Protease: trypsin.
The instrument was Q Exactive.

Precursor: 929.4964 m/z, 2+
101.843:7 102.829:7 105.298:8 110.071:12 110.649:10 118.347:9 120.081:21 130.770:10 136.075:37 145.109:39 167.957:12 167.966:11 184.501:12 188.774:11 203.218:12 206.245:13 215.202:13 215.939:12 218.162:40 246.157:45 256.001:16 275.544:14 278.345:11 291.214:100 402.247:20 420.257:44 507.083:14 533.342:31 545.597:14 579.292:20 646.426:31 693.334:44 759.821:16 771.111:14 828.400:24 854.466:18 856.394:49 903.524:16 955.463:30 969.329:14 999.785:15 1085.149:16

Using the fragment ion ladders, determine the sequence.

The precursor has m/z 929.4964 and charge 2+, which gives a neutral mass of 1856.978 Da.

The y series goes from the C-terminus, and its starting value is water plus a proton (19.018):
y1 291.214: +272.196 = K(+144.10)
y2 420.257: +129.043 = E
y3 533.342: +113.085 = L/I
y4 646.426: +113.084 = L/I
y6 903.524: +257.098 = perhaps A + W, or C(+57.02) + P, or E + Q (order unknown)
From the last y ion to the whole peptide (MH+): 954.46 = residues not identified by this step

Here is the b series, read from the N-terminus and starting from a proton (1.007):
b1 246.157: +245.150 = T with the terminal +144.10
b? 579.292: +333.135 = perhaps F + W (order unknown)
b? 693.334: +114.042 = N
b? 856.394: +163.060 = Y
b? 955.463: +99.069 = V

From these steps alone: (itraq4)-T<gap 333.135>NYV<gap 257.098>LLEK(itraq4). Each L may be isoleucine.

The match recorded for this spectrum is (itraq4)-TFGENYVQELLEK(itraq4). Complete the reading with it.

333.135 Da is FGE, whose residues add up to 333.132.
257.098 Da is QE, whose residues add up to 257.101.
The whole peptide comes to 1856.976 Da, against 1856.978 measured.

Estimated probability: 0.99
Matched peaks: 291.21 y1, 856.39 b6, 246.16 b1, 420.26 y2, 693.33 b5, 218.16 a1, 145.11 tag ion, 136.08 Y immonium, 533.34 y3, 646.43 y4, 955.46 b7, 828.40 a6, 120.08 F immonium, 402.25 y2-H2O, 579.29 b4, 903.52 y6